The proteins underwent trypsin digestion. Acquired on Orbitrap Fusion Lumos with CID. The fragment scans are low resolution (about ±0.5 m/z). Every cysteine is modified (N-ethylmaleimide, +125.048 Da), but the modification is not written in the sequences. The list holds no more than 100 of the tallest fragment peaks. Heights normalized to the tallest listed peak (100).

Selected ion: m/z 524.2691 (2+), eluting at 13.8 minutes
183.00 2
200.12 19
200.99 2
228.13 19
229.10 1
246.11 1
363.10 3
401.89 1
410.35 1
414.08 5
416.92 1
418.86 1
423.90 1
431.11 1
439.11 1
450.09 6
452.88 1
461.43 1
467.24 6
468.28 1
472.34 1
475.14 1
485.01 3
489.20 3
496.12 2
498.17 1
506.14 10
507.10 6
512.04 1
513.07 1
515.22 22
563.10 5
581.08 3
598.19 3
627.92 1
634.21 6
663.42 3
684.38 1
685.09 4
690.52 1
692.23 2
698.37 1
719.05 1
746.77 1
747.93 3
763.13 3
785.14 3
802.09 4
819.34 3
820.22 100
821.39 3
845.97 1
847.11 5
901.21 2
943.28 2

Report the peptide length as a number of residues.
A total of 10 residues.

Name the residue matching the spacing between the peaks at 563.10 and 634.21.
A gap of 71.11 fits alanine (A), residue mass 71.04.

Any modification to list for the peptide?
No reportable modification.

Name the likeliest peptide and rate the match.
NIGEALSSEK (confidence 99%)

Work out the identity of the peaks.
820.22  y8
515.22  prec-H2O^2
228.13  b2
200.12  a2
450.09  y4
634.21  y6
563.10  y5
414.08  b4
685.09  b7
598.19  b6
485.01  b5
763.13  y7
363.10  y3
581.08  b6-NH3
821.39  y8 isotope

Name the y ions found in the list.
y3, y4, y5, y6, y7 and y8.

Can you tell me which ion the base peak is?
The ion y8 gives the peak at m/z 820.22; it corresponds to the last 8 residues (GEALSSEK), charge 1+.